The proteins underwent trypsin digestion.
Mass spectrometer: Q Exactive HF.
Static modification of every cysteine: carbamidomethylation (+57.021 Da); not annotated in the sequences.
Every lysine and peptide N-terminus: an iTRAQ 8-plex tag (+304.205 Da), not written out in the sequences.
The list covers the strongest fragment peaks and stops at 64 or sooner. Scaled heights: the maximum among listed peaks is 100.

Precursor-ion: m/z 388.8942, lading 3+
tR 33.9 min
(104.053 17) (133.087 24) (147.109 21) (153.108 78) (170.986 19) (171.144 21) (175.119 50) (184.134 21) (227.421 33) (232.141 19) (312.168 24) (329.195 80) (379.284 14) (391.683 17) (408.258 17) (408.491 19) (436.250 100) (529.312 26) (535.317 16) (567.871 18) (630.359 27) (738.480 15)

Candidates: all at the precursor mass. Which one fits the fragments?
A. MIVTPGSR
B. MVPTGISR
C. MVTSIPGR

C
Matched fragment ions of the b and y series: 2 for A, 4 for B and 7 for C.

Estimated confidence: near certain, 99%
Identified fragments:
imm. M	104.053
y1+	175.119
y2+	232.141
y3-NH3+	312.168
y3+	329.195
a1+	408.258
b1+	436.250
y5+	529.312
b2+	535.317
y6+	630.359